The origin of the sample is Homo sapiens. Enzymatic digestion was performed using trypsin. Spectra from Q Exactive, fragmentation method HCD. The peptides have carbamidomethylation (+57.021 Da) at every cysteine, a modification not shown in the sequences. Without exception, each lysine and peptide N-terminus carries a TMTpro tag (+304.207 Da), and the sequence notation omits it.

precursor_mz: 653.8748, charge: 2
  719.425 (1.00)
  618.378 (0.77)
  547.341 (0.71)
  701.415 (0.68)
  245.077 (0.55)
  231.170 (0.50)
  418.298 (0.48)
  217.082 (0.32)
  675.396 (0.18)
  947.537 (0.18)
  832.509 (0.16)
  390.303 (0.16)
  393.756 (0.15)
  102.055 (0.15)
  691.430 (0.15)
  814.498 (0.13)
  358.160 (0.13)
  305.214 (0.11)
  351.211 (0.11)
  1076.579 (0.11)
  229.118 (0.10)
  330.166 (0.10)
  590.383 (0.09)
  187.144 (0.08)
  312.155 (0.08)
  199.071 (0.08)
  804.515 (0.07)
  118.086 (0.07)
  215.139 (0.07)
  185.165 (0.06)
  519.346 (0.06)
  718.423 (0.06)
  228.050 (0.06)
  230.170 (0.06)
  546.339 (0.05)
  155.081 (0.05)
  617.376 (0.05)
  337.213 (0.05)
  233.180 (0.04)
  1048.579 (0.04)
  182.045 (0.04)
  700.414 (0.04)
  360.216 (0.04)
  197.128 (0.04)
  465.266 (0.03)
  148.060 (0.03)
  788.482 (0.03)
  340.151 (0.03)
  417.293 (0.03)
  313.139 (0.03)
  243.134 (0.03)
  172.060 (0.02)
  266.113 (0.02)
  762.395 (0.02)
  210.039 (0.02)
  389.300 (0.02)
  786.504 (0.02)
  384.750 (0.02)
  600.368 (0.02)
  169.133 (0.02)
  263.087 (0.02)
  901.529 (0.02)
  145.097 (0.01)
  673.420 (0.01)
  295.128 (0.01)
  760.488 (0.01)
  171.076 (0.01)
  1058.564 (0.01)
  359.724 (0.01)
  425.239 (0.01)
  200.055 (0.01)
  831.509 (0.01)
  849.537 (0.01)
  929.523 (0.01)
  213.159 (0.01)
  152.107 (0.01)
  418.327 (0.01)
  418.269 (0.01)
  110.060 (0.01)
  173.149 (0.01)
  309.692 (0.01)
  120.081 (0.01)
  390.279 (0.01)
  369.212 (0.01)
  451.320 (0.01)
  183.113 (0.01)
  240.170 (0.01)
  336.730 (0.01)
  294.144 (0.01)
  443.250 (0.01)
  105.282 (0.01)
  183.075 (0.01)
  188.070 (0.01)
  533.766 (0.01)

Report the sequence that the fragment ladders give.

The precursor ion at m/z 653.8748 carries charge 2+, so its neutral mass is 1305.735 Da.

y ladder from the C-terminus, baseline water + proton = 19.018:
y1 118.086: +99.068 = V
y2 231.170: +113.084 = L/I
y3 360.216: +129.046 = E
Subtracting the last y ion from MH+: 946.53 = a gap, left open

From a start of one proton (1.007), the b ions read from the N-terminal end:
b1 418.298: +417.291 = L/I with the terminal +304.21
b2 547.341: +129.043 = E
b3 618.378: +71.037 = A
b4 719.425: +101.047 = T
b5 832.509: +113.084 = L/I
b6 947.537: +115.028 = possibly D
b7 1076.579: +129.042 = E
Remainder from the last b ion to MH+ minus water: 212.15 = a gap consistent with L/I + V

What the steps support is LEATL<115.028>ELV; they leave the rest open. Leu and Ile weigh the same, so both are written L.

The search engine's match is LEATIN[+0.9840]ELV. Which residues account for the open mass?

115.028 = N[+0.9840] (calculated 115.027)
Calculated mass 1305.735 Da; observed 1305.735 Da.

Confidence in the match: 99%
Interpreted peaks: 102.055 Imm-E; 118.086 y_1+; 187.144 int TI-CO; 197.128 int TI-H2O; 213.159 y_2-H2O+; 215.139 int TI; 217.082 int N[+0.9840]E-CO; 229.118 int IN[+0.9840]; 231.170 y_2+; 243.134 int EL; 245.077 int N[+0.9840]E; 305.214 whole tag; 312.155 int TIN[+0.9840]-H2O; 330.166 int TIN[+0.9840]; 340.151 int IN[+0.9840]E-H2O; 358.160 int IN[+0.9840]E; 360.216 y_3+; 390.303 a_1+; 418.298 b_1+; 519.346 a_2+; 547.341 b_2+; 590.383 a_3+; 600.368 b_3-H2O+; 618.378 b_3+; 691.430 a_4+; 701.415 b_4-H2O+; 719.425 b_4+; 804.515 a_5+; 814.498 b_5-H2O+; 832.509 b_5+; 929.523 b_6-H2O+; 947.537 b_6+; 1048.579 a_7+; 1058.564 b_7-H2O+; 1076.579 b_7+